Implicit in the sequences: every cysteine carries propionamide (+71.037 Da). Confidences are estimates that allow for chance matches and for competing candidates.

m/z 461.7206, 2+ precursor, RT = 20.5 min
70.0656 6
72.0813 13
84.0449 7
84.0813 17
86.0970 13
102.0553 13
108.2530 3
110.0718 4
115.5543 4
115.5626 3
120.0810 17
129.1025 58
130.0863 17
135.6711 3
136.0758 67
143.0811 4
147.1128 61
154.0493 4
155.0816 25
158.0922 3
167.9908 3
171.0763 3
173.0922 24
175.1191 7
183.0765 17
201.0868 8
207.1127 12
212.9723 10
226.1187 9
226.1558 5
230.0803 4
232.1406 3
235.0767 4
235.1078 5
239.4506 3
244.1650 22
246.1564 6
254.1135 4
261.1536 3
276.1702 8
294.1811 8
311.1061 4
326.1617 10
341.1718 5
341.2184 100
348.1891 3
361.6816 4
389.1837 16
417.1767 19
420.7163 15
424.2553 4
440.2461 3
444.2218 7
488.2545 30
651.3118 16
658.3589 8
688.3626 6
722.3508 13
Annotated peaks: 341.2184 is y3 | 136.0758 is imm(Y) | 147.1128 is y1 | 129.1025 is y1-H2O | 488.2545 is y4 | 173.0922 is a2 | 244.1650 is y2 | 417.1767 is b4-H2O | 84.0813 is imm(K-NH3) | 183.0765 is b2-H2O | 130.0863 is y1-NH3 | 651.3118 is y5 | 102.0553 is a1 | 722.3508 is y6 | 207.1127 is int(AY-CO) | 326.1617 is y5^2 | 658.3589 is y6-CH4SO | 201.0868 is b2 | 84.0449 is imm(E-H2O) | 70.0656 is imm(P) | 235.1078 is int(AY) | 226.1558 is y2-H2O | 424.2553 is y4-CH4SO | 254.1135 is b3-H2O | 143.0811 is int(AA) | 361.6816 is y6^2 | 311.1061 is int(YM(+15.99))
Shortlist:
1. EAAYM(+15.99)PPK (confident)
PTMs: oxidation on M5 | Chemical formula: C41H63N9O13S | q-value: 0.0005 | Species: Bos taurus

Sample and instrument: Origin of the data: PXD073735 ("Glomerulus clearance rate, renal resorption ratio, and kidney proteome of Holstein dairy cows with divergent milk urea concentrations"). Organism: Bos taurus. The proteins had been digested by trypsin. Acquisition instrument: Q Exactive HF.